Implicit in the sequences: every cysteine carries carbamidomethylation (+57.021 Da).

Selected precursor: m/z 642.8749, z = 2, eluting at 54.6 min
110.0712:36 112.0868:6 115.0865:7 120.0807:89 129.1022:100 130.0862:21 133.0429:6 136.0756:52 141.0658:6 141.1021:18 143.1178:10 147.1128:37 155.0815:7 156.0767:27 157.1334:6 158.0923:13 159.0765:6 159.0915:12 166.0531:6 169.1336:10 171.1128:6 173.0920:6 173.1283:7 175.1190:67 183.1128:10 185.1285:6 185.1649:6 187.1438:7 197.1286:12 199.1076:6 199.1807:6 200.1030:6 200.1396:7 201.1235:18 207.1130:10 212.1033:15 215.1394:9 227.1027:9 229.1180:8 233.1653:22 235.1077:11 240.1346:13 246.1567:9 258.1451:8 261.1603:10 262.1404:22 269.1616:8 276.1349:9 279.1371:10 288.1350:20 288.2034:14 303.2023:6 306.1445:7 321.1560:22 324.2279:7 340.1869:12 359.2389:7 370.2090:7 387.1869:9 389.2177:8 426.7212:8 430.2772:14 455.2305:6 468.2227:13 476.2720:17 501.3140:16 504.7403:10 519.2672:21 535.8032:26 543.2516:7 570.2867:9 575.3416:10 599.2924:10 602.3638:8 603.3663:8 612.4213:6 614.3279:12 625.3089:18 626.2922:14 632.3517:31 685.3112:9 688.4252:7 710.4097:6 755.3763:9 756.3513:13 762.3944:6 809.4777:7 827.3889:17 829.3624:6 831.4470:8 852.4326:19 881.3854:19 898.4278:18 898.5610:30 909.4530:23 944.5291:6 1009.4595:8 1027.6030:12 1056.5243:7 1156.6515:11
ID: KEEPLLVTIDK
How sure: 90%
Close rivals: none
Modified residues: none
Precursor mass error: +1.2 ppm
Intensity explained: 22%
Stretches of unproven order: P4-L5, T8-I9
Fragment annotation: 129.1022 is y1-H2O | 130.0862 is y1-NH3 | 147.1128 is y1 | 240.1346 is b2-H2O | 258.1451 is b2 | 262.1404 is y2 | 387.1869 is b3 | 476.2720 is y4 | 575.3416 is y5 | 688.4252 is y6 | 710.4097 is b6 | 809.4777 is b7 | 898.5610 is y8 | 1027.6030 is y9 | 1156.6515 is y10

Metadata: Protein cleavage by trypsin. MS2 spectra: HCD, acquired on Orbitrap Exploris 480.